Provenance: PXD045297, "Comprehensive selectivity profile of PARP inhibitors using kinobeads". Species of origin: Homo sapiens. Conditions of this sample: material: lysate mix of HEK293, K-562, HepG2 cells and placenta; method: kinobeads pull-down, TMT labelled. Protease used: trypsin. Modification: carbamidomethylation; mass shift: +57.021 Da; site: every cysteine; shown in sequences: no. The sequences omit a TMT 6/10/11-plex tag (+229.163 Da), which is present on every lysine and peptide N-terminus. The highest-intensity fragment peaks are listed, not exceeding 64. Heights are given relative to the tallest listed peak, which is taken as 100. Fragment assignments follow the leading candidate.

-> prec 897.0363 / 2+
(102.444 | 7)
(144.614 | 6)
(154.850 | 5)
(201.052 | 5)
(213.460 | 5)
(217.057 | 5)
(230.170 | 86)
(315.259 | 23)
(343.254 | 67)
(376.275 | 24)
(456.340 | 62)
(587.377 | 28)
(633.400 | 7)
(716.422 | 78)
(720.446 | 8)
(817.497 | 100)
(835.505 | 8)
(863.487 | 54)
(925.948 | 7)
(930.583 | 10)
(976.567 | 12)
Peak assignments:
230.170 → tag ion
315.259 → a1
343.254 → b1
376.275 → y1
456.340 → b2
587.377 → b3
716.422 → b4
720.446 → y5
817.497 → y6
863.487 → b5
930.583 → y7
976.567 → b6
Best match: LIMEFLPSGSLK, 99%
Modified residues: only the fixed ones; Elemental formula: C78[13C]8H143N15[15N]2O21S; Theoretical neutral mass: 1792.0574 Da; Explained intensity: 91%; Taxon: Homo sapiens; Neutral mass: 1792.058 Da